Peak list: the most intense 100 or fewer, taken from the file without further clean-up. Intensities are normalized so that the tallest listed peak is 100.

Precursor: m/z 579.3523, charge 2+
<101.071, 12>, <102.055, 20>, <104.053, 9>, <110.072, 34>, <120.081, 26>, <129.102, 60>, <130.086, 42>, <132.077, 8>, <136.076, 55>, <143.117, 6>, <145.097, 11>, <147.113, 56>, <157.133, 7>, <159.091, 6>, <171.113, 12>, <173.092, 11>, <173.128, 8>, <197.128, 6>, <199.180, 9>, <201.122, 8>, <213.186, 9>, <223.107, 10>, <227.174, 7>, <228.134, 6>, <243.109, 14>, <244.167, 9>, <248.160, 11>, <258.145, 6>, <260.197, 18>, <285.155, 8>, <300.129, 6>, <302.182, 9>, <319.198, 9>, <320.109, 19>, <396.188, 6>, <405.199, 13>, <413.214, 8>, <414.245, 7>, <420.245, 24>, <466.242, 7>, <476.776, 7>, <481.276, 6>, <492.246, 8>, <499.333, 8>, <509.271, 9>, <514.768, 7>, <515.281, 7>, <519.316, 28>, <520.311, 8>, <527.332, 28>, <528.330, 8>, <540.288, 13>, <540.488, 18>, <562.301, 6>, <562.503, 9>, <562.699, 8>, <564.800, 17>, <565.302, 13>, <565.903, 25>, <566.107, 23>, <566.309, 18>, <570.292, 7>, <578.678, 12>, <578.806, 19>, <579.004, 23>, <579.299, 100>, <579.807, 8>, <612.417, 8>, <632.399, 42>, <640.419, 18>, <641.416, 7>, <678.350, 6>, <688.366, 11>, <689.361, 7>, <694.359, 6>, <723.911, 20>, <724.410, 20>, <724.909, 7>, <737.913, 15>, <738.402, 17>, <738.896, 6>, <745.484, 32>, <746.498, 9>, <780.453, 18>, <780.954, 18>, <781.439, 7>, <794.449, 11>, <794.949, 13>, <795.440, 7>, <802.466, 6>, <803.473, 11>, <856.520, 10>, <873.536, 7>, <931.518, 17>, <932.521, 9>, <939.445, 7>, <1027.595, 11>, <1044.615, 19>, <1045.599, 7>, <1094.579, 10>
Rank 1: LGNQLIVTATK
Match confidence: 99%
Chemical formula: C51H92N14O16 | Precursor error: +7.3 ppm | Intensity explained: 28% | Backbone bonds with an ion: 10 of 10
Peaks accounted for:
101.071: Imm-Q
129.102: y_1-H2O
130.086: y_1-NH3
143.117: a_2
147.113: y_1
171.113: b_2
248.160: y_2
285.155: b_3
300.129: int(GNQ)
319.198: y_3
396.188: b_4-NH3
413.214: b_4
420.245: y_4
509.271: b_5-NH3
519.316: y_5
632.399: y_6
745.484: y_7
856.520: y_8-NH3
873.536: y_8
1027.595: y_10-NH3
1044.615: y_10

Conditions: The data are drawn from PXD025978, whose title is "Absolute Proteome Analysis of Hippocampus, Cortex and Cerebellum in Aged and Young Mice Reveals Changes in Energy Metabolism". Biological source: Mus musculus. Conditions of this sample: strain: C57BL/10J; extract: SDS lysate, MED FASP LysC and trypsin digest. The peptides come from proteins digested with trypsin. Which instrument and fragmentation? Q Exactive HF and HCD.